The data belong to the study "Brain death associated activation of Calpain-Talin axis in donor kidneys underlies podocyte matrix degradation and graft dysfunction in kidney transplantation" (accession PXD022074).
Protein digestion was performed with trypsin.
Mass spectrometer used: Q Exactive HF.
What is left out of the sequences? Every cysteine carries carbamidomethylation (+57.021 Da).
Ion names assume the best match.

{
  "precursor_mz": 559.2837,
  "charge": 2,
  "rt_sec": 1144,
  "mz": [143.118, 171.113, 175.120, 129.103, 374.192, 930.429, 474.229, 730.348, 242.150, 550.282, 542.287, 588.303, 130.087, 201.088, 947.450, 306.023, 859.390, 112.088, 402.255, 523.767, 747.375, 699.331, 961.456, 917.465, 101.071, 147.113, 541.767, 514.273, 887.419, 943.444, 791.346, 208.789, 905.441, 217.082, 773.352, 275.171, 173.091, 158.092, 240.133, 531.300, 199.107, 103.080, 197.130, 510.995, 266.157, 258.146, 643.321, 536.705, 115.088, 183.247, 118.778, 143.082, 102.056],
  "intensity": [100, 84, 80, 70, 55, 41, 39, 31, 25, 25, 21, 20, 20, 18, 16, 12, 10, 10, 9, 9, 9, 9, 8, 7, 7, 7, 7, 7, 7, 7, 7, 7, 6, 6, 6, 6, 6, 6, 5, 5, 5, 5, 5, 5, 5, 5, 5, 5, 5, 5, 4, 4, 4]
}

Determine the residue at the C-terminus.
R = arginine.

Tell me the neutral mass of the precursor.
The calculation (m/z − 1.00728) × 2 returns 1116.553 Da.

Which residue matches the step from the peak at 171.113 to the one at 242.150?
Measured gap 71.037 versus residue mass 71.037: a match to alanine (A).

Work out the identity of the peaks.
175.120 y1 +R | 402.255 y3 +AR | 531.300 y4 +E | 747.375 y6 +SE | 374.192 y6^2 | 947.450 y8 +AE | 474.229 y8^2 | 523.767 y9^2 +V | 171.113 b2 +AV | 242.150 b3 +A | 943.444 b9 | 158.092 y1-NH3 | 514.273 y4-NH3 | 643.321 y5-NH3 | 730.348 y6-NH3 | 859.390 y7-NH3 | 930.429 y8-NH3 | 143.118 a2 | 550.282 precursor-H2O^2 | 173.091 internal AE-CO | 201.088 internal AE | 217.082 internal ES | 102.056 Imm-E | 112.088 Imm-R-NH3

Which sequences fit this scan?
  AVAESEEARR: confident, 99%

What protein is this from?
Rootletin (CROCC, Q5TZA2), residues 1559 to 1568.

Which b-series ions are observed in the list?
b2, b3 and b9.